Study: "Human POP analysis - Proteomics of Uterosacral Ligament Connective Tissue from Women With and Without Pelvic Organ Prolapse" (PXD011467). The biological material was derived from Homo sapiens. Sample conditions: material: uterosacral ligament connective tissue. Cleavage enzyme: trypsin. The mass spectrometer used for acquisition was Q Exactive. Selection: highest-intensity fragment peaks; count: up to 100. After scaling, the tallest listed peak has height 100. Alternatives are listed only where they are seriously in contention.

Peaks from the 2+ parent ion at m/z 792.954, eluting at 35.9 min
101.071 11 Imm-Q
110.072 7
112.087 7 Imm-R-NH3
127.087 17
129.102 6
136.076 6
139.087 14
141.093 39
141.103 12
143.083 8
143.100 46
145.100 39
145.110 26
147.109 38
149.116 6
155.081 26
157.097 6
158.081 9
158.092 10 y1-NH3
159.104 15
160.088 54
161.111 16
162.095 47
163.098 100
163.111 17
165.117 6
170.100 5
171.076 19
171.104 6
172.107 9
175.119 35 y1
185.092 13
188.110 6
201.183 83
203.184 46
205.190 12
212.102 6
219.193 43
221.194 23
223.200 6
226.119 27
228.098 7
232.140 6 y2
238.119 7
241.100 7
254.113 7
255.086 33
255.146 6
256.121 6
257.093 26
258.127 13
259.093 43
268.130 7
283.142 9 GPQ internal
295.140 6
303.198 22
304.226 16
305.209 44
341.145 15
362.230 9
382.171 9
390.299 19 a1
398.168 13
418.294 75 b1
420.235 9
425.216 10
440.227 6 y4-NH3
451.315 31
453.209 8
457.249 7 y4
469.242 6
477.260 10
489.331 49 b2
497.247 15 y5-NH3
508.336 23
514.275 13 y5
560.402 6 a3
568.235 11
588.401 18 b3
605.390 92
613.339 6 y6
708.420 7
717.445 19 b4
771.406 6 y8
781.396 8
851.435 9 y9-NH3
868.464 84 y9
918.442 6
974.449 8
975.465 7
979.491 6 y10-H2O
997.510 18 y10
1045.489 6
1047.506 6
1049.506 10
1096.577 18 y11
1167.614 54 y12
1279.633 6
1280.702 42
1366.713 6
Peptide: (itraq8)-IAVQ(deam)PGTVGPQGR [very high, 99%]
Modifications: an iTRAQ 8-plex tag on the N-terminus and deamidation on Q4; Chemical formula: C62[13C]7H117N20[15N]O21; Explained intensity: 26%; Cleavages seen: 10 of 12; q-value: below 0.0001; From protein: Collagen alpha-2(IV) chain (COL4A2, P08572); Residues: 1397-1409; Protein's organism: Homo sapiens; Observed mass: 1583.893 Da; Residues whose order the peaks leave open: G6-T7, P10-Q11